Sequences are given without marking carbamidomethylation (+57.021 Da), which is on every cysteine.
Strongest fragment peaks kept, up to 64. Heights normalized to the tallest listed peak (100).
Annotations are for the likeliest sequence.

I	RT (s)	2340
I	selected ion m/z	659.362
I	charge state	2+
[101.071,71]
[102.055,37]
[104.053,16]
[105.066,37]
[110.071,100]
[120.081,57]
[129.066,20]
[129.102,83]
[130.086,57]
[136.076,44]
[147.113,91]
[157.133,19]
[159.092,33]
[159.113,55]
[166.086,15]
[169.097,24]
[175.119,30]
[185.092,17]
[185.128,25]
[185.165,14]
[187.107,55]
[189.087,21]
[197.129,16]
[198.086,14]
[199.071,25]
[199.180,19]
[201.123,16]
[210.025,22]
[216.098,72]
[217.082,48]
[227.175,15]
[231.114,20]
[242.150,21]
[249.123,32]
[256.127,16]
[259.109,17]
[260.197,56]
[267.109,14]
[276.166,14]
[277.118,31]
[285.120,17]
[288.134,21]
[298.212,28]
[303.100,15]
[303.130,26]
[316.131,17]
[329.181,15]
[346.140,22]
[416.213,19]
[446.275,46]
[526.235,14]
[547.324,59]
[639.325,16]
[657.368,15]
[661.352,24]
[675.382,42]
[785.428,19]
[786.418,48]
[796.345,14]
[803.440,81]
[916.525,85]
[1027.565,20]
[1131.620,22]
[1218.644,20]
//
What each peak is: 147.113: y1 +K; 260.197: y2 +I; 446.275: y3 +W; 547.324: y4 +T; 675.382: y5 +Q; 803.440: y6 +Q; 916.525: y7 +L; 1131.620: y9 +SQ; 1218.644: y10 +S; 187.107: b2 +VS; 129.102: y1-H2O; 130.086: y1-NH3; 657.368: y5-H2O; 785.428: y6-H2O; 786.418: y6-NH3; 1027.565: y8-NH3; 169.097: b2-H2O; 256.127: b3-H2O; 159.113: a2; 198.086: internal-SQ-H2O; 216.098: internal-SQ; 242.150: internal-QL; 285.120: internal-SSQ-H2O; 288.134: internal-TW; 303.130: internal-SSQ; 329.181: internal-SQL; 416.213: internal-SSQL; 101.071: imm. Q; 159.092: imm. W
Putative peptide: VSSQLQQTWIK
ID confidence: firm, 99%
Formula: C59H96N16O18 | Bond coverage: 9 of 10 | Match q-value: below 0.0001 | From protein: TAFII28-like protein domain-containing protein (JEQ12_007955, A0A836CTE0) | Residues: 73-83 | Organism: Ovis aries | Residues whose order the peaks leave open: S3-Q4

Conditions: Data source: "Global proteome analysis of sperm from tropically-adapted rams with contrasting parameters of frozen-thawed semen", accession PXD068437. Sample from Ovis aries. The sample: strain: hair sheep. The peptides result from digestion with trypsin. MS/MS acquired on Q Exactive Plus.